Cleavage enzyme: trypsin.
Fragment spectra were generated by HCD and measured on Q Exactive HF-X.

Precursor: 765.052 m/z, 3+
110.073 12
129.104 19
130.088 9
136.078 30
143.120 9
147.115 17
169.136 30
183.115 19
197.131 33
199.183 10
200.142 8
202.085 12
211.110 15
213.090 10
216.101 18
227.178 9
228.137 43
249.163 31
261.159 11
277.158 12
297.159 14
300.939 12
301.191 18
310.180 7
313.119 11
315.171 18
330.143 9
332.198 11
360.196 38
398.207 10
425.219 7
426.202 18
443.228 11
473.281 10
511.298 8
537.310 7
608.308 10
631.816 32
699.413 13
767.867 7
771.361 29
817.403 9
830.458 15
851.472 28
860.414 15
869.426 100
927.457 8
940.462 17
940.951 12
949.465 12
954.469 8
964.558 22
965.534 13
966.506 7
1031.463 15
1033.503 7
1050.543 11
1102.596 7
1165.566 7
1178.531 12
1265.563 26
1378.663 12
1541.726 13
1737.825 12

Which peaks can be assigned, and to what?
147.12 = y1, 261.16 = y2, 332.20 = y3, 608.31 = y5, 1031.46 = y9, 1178.53 = y10, 1265.56 = y11, 1378.66 = y12, 1541.73 = y13, 771.36 = y13 2+, 1737.83 = y15, 869.43 = y15 2+, 954.47 = y17 2+, 1033.50 = y19 2+, 228.14 = b2, 315.17 = b3, 443.23 = b5, 129.10 = y1-H2O, 130.09 = y1-NH3, 860.41 = y15-H2O 2+, 211.11 = b2-NH3, 297.16 = b3-H2O, 425.22 = b5-H2O, 426.20 = b5-NH3, 200.14 = a2, 169.14 = internal PV-CO, 197.13 = internal PV, 202.09 = internal NS, 216.10 = internal SAG, 249.16 = internal YL-CO, 277.16 = internal YL, 330.14 = internal NSAG, 360.20 = internal PVY, 473.28 = internal IPVY, 110.07 = imm(H), 136.08 = imm(Y)

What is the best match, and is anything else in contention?
LNSAGIPVYLSFGNHDFEANK (prob. 90%)